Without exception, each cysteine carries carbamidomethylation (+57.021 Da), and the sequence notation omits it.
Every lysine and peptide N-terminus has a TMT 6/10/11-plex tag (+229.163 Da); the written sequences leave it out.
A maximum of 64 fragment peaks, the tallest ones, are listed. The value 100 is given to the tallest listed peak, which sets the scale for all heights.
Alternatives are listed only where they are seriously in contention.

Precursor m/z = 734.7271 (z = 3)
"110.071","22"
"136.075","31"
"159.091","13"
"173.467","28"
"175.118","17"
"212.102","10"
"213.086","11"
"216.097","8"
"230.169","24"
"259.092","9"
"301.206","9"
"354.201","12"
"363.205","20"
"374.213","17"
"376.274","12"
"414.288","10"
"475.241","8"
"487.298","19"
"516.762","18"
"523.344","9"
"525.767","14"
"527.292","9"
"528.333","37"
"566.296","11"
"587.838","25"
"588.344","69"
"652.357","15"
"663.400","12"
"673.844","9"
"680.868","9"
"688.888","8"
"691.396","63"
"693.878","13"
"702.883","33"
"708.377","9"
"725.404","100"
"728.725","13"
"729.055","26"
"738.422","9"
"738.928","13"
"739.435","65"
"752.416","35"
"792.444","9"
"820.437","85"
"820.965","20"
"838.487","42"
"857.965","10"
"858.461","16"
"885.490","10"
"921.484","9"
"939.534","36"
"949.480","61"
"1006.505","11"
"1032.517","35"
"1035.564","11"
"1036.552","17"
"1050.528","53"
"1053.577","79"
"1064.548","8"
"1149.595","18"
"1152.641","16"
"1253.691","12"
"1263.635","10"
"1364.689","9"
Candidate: ALGGYEETVNTLHTLAQR (99%)
Modifications: only the fixed ones; Chemical formula: C93[13C]4H157N26[15N]O31; Calculated monoisotopic mass: 2201.1643 Da; Mass error: -2.2 ppm; Explained intensity: 70%; Cleavages seen: 15 of 17; Organism: Chaetomium thermophilum; Neutral mass: 2201.159 Da; Order not shown by the fragments: A16-Q17
Assigned peaks:
725.404: y6
820.437: b6
1053.577: y9
588.344: y5
691.396: b5
949.480: b7
1050.528: b8
838.487: y7
528.333: b4
939.534: y8
1032.517: b8-H2O
136.075: immonium Y
729.055: p-NH3+++
230.169: whole tag
110.071: immonium H
363.205: y6++
487.298: y4
1149.595: b9
175.118: y1
1036.552: y9-NH3
374.213: y3
1152.641: y10
728.725: p-H2O+++
354.201: y6-H2O++
1253.691: y11
663.400: a5
1035.564: y9-H2O
414.288: b2
1263.635: b10
1364.689: b11
527.292: y9++
301.206: b1
921.484: a7
792.444: a6
708.377: y6-NH3
259.092: int. EE
216.097: int. NT

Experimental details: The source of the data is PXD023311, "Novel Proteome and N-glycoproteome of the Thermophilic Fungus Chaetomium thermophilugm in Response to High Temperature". The sample comes from Thermochaetoides thermophila. Sample conditions: strain: CGMCC 3.17990; material: mycelium; medium: CCM medium; time: 3 days growth; temperature: 30, 50 and 55 °C mixed in one TMT set; fraction: 11. enzyme=trypsin. Instrument used: Q Exactive Plus. Fragmentation used: HCD.